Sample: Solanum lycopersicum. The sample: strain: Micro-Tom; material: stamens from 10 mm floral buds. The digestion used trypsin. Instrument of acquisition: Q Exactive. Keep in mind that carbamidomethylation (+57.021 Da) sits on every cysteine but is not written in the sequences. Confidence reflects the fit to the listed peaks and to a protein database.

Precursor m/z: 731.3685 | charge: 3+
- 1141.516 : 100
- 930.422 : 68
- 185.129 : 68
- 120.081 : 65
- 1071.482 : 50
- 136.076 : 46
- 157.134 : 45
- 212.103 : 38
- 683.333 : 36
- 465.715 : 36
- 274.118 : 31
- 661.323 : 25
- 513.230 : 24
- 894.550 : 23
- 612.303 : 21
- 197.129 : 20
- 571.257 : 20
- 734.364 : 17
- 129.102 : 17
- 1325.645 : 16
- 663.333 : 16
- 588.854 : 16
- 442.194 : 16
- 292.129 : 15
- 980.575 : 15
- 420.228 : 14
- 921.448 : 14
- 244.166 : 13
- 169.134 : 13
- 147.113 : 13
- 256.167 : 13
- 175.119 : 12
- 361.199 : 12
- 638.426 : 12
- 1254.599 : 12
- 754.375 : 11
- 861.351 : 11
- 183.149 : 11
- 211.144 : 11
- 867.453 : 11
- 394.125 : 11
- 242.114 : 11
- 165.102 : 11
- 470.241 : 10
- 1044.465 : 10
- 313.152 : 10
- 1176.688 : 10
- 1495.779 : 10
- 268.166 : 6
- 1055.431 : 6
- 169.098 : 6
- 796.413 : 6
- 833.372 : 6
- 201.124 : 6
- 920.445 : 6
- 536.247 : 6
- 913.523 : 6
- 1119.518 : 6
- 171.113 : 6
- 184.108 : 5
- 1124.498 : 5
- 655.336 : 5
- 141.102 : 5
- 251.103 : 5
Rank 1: ALAPGSAEAVALPNPGDYHWR (99%)
Chemical formula: C99H146N28O29 | Explained intensity: 56% | Cleavages seen: 12 of 20 | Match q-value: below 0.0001 | Protein: glutamate synthase (NADH) (LOC101254281, A0A3Q7FKX4) | Protein positions: 922-942 | Neutral mass: 2191.084 Da | Residues the ladder does not order: A1-L2, G5-V10, G16-D17, Y18-H19
Fragment annotation: 1141.52 is y9; 930.42 is y7; 185.13 is b2; 136.08 is immonium Y; 157.13 is a2; 212.10 is internal-PN; 465.72 is y7++; 661.32 is y4; 513.23 is internal-PGSAEA; 571.26 is y9++; 1325.65 is y11; 663.33 is y11++; 442.19 is internal-PGSAE; 256.17 is b3; 175.12 is y1; 361.20 is y2; 1254.60 is y10; 183.15 is internal-LP-CO; 211.14 is internal-LP; 867.45 is b10; 242.11 is internal-PGS; 1044.47 is y8; 313.15 is internal-APGS; 169.10 is internal-AP; 833.37 is y6; 920.45 is y17++; 171.11 is internal-AV; 184.11 is internal-PN-CO; 1124.50 is y9-NH3; 141.10 is internal-AP-CO